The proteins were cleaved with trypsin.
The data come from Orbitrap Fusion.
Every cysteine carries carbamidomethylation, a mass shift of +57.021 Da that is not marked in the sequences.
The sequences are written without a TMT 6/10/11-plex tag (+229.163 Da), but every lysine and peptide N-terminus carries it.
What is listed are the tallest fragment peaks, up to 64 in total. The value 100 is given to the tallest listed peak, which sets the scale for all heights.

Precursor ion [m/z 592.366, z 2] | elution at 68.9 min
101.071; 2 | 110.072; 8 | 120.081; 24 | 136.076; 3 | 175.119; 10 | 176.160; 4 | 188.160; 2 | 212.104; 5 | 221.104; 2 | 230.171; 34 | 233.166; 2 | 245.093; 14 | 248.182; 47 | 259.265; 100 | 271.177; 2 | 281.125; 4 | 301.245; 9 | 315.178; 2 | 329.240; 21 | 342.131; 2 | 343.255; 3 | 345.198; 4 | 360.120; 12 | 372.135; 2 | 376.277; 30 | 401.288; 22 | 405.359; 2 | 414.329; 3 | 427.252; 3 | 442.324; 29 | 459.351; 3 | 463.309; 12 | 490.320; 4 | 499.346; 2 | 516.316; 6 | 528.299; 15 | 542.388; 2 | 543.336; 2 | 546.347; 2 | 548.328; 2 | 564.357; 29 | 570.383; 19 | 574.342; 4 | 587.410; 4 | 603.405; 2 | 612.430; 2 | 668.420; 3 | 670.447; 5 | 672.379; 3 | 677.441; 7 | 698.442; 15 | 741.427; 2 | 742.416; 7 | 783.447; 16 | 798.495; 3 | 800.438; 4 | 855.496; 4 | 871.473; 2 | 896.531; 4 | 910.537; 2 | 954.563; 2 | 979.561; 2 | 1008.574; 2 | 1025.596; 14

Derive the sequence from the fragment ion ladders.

Precursor: m/z 592.366; charge: 2+; neutral mass: 1182.717 Da.

y ladder as read from the C-terminus, with water plus a proton (19.018) as the base:
y1 175.119: +156.101 = R
y3 401.288: +226.169 = a gap consistent with L/I + L/I
y4 516.316: +115.028 = D
y6 742.416: +226.100 = possibly E + P (order not shown)
y7 855.496: +113.080 = L/I
Last y -> MH+ (whole peptide): 328.23 = V with the terminal +229.16

From the N-terminus, the b series, with one proton (1.007) as its origin:
b1 329.240: +328.233 = V with the terminal +229.16
b2 442.324: +113.084 = L/I
b4 668.420: +226.096 = possibly E + P (order not shown)
b5 783.447: +115.027 = D
b6 896.531: +113.084 = L/I
(MH+ - H2O) less the final b ion: 269.18 = possibly L/I + R (order not shown)

The complement of y 175.119 lies 113.08 from b 896.531: L/I

From these steps alone: VL<gap 226.096>DLLR. L = Leu or Ile.

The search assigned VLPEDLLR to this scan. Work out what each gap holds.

The gap of 226.096 is PE, calculated 226.095.
Whole peptide: calculated 1182.718 Da, measured 1182.717.

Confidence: confident, 99%
Labelled peaks:
- y1, 175.119
- y3, 401.288
- y4, 516.316
- y6, 742.416
- y7, 855.496
- b1, 329.240
- b2, 442.324
- b4, 668.420
- b5, 783.447
- b6, 896.531
- y2-NH3, 271.177
- a1, 301.245
- a2, 414.329
- int PED, 342.131
- whole tag, 230.171